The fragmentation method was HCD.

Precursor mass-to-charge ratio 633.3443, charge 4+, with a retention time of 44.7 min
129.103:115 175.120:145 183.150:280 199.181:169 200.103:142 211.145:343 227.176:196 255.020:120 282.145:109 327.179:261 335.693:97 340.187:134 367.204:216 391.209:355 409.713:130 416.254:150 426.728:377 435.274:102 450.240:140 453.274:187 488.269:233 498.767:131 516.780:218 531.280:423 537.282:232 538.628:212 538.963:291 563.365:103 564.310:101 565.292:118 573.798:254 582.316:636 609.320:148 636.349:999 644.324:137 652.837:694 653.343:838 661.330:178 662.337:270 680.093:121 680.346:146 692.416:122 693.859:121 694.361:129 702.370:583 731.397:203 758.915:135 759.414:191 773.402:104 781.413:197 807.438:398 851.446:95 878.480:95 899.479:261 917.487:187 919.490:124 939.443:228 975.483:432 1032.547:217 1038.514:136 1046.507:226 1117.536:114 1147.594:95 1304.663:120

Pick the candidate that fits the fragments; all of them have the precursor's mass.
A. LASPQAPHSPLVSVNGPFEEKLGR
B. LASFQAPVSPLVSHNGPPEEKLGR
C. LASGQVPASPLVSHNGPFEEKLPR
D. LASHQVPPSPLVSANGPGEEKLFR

D. How many b and y ions does each candidate match? 7 for A, 2 for B, 2 for C and 22 for D.

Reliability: 99%
Explained peaks:
| m/z | ion |
|---|---|
| 175.12 | y1 |
| 435.27 | y3 |
| 563.37 | y4 |
| 692.42 | y5 |
| 878.48 | y7 |
| 488.27 | y8 2+ |
| 1032.55 | y9 |
| 516.78 | y9 2+ |
| 573.80 | y10 2+ |
| 609.32 | y11 2+ |
| 1304.66 | y12 |
| 652.84 | y12 2+ |
| 702.37 | y13 2+ |
| 758.92 | y14 2+ |
| 807.44 | y15 2+ |
| 538.63 | y15 3+ |
| 899.48 | y17 2+ |
| 537.28 | b5 |
| 636.35 | b6 |
| 367.20 | b7 2+ |
| 917.49 | b9 |
| 564.31 | b11 2+ |
| 565.29 | y10-NH3 2+ |
| 644.32 | y12-NH3 2+ |
| 693.86 | y13-NH3 2+ |
| 391.21 | b4-H2O |
| 450.24 | b9-H2O 2+ |
| 498.77 | b10-H2O 2+ |
| 183.15 | int. PL-CO |
| 211.15 | int. PL |
| 282.15 | int. PPS |
| 538.96 | y15 3+ iso1 |
| 653.34 | y12 2+ iso1 |
| 694.36 | y13-NH3 2+ iso1 |
| 759.41 | y14 2+ iso1 |